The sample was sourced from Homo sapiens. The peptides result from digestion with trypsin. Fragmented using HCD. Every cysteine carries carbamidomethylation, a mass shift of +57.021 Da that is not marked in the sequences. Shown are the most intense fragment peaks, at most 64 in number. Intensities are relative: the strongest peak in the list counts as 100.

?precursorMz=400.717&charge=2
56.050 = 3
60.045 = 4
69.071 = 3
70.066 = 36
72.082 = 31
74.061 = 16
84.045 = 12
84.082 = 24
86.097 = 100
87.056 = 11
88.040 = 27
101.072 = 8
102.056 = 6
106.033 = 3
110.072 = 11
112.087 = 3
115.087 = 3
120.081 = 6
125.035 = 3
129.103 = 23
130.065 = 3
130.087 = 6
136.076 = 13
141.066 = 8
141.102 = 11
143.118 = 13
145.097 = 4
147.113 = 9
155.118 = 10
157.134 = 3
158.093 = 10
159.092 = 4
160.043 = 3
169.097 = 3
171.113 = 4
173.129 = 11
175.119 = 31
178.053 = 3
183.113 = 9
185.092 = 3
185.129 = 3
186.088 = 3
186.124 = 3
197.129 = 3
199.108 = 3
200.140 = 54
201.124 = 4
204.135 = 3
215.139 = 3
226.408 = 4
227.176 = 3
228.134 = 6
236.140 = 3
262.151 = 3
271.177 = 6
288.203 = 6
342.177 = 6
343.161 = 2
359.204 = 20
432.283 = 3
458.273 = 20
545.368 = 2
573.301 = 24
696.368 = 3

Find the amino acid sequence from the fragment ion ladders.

Since the precursor at m/z 400.717 has charge 2+, its neutral mass is 799.419 Da.

y ladder as read from the C-terminus, with water plus a proton (19.018) as the base:
y1 175.119: +156.101 = R
y2 262.151: +87.032 = S
y3 359.204: +97.053 = P
y4 458.273: +99.069 = V
y5 573.301: +115.028 = D
Last y ion to MH+: 227.13 = a mass that would fit A + R, or L/I + N, or Q + V

b ladder, starting at 1.007 for a proton, read from the N-terminus:
b2 228.134: +227.127 = a mass that would fit A + R, or L/I + N, or Q + V
b3 343.161: +115.027 = D

These singly charged ions give only part of the sequence: <gap 227.127>DVPSR.

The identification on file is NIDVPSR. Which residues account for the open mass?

NI accounts for the 227.127 gap (calc. 227.127).
Its calculated mass is 799.419 Da, and the precursor gives 799.419.

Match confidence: highly likely
Ion assignments:
y1: 175.119
y2: 262.151
y3: 359.204
y4: 458.273
y5: 573.301
b2: 228.134
b3: 343.161
y1-NH3: 158.093
y3-NH3: 342.177
a1: 87.056
a2: 200.140
int. PS: 185.092
int. VP: 197.129
immonium S: 60.045
immonium P: 70.066
immonium V: 72.082
immonium L/I: 86.097
immonium D: 88.040
immonium R-NH3: 112.087